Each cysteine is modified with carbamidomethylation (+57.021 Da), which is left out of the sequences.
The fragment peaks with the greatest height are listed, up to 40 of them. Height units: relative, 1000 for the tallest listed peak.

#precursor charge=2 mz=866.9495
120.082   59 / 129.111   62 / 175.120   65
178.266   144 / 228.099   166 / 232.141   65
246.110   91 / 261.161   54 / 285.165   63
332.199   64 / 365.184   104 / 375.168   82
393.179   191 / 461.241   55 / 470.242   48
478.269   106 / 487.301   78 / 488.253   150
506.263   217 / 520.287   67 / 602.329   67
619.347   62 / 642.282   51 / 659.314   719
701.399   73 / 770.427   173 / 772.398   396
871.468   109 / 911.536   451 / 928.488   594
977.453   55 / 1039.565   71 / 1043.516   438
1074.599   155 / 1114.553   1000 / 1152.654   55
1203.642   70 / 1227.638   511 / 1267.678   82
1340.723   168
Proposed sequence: SSAFLIADGVLPSNEGR
Posterior probability: 0.99
Alternative assignments: none found
Precursor error: +3.0 ppm
Source protein: Alanine--tRNA ligase (alaS, Q2K7T4)
Taxon: Rhizobium etli
Residues the ladder does not order: S1-A3, P12-E15
Peak identities: 175.120 y1; 232.141 y2; 659.314 y6; 772.398 y7; 871.468 y8; 928.488 y9; 1043.516 y10; 1114.553 y11; 1227.638 y12; 1340.723 y13; 246.110 b3; 393.179 b4; 506.263 b5; 619.347 b6; 642.282 y6-NH3; 228.099 b3-H2O; 375.168 b4-H2O; 488.253 b5-H2O; 365.184 a4; 478.269 a5; 261.161 int FL; 332.199 int AFL; 120.082 imm. F

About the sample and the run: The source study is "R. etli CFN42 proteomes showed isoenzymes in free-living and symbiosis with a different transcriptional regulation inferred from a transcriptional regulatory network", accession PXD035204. The analysed material came from Rhizobium etli CFN 42. The sample: strain: CFN42; material: bacteroids from root nodules; setting: symbiosis with Phaseolus vulgaris; time: 18 days post-inoculation. Proteins were digested with trypsin. These are HCD spectra acquired on LTQ.